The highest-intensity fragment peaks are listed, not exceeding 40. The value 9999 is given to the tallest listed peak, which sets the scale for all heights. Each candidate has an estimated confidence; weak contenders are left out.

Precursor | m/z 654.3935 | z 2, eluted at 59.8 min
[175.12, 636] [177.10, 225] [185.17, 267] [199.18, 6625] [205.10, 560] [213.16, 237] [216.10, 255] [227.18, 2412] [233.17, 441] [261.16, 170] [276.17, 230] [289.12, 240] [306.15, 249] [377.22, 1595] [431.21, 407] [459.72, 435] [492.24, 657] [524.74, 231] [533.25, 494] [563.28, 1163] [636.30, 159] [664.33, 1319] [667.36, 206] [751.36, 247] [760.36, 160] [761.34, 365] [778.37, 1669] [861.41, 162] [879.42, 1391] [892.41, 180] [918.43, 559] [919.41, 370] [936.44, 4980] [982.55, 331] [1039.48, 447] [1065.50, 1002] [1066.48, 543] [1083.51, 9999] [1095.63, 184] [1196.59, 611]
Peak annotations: y1 +R at 175.12; y5 at 667.36; y8 +TTL at 982.55; y9 +I at 1095.63; b2 +VL at 213.16; a2 at 185.17
Peptide: VLITTLHQNLR, 0.90
Formula: C58H102N18O16
Intensity explained: 4%
Measured neutral mass: 1306.772 Da
Probable second peptide in the scan: IIFGTNTADTTR, 2+, precursor 655.34. Ions: b2 at 227.18; y2 at 276.17; y3 at 377.22; y4 at 492.24; y5 at 563.28; y6 at 664.33; y7 at 778.37; y8 at 879.42; y9 at 936.44; y10 at 1083.51; y11 at 1196.59

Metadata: Derived from Bombyx mori. Conditions of this sample: material: whole animal; time: pupa, day 3 post-pupation; stage: pupa. Proteins were digested with trypsin. Which instrument and fragmentation? Orbitrap Exploris 480 and HCD.